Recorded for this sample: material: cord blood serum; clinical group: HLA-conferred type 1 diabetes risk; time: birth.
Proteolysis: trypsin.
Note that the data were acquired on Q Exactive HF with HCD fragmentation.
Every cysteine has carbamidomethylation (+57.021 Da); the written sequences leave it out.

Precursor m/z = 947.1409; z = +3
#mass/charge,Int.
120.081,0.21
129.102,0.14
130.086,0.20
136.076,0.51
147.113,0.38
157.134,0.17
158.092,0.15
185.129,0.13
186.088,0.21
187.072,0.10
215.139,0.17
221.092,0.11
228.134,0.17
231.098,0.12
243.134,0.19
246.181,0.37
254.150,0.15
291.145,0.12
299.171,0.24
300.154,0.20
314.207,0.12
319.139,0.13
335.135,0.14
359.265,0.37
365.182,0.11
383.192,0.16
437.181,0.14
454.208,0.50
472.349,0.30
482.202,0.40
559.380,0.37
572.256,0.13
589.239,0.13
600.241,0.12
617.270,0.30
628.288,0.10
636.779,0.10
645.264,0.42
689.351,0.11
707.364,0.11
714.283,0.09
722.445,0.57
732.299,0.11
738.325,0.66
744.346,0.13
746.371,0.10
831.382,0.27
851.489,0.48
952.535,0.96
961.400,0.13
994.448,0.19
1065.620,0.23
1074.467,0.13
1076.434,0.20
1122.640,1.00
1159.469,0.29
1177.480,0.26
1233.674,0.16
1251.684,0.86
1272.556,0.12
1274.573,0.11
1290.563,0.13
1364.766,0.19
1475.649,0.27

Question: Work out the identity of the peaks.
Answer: 147.113 -> y1 | 246.181 -> y2 | 359.265 -> y3 | 472.349 -> y4 | 559.380 -> y5 | 722.445 -> y6 | 851.489 -> y7 | 952.535 -> y8 | 1065.620 -> y9 | 1122.640 -> y10 | 1251.684 -> y11 | 1364.766 -> y12 | 221.092 -> b2 | 335.135 -> b4 | 482.202 -> b5 | 645.264 -> b6 | 732.299 -> b7 | 961.400 -> b9 | 1076.434 -> b10 | 1177.480 -> b11 | 1290.563 -> b12 | 1475.649 -> b14 | 129.102 -> y1-H2O | 130.086 -> y1-NH3 | 1233.674 -> y11-H2O | 714.283 -> b7-H2O | 1159.469 -> b11-H2O | 1272.556 -> b12-H2O | 454.208 -> a5 | 617.270 -> a6 | 157.134 -> int AI-CO | 158.092 -> int NA-CO | 185.129 -> int AI | 186.088 -> int NA | 187.072 -> int EG | 215.139 -> int TI | 228.134 -> int IN | 231.098 -> int TE | 243.134 -> int IE | 299.171 -> int INA | 300.154 -> int IEG | 314.207 -> int SLL | 319.139 -> int GGGF | 120.081 -> immonium F | 136.076 -> immonium Y

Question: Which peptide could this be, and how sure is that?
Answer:
* YGGGFYSTQDTINAIEGLTEYSLLVK: 99%

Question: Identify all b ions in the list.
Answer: b2, b4, b5, b6, b7, b9, b10, b11, b12 and b14.

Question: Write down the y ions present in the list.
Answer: y1, y2, y3, y4, y5, y6, y7, y8, y9, y10, y11 and y12.

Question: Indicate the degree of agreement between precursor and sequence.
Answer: With a calculated m/z of 947.1394, the error comes to +1.6 ppm.

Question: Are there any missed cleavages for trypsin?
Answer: No site was missed.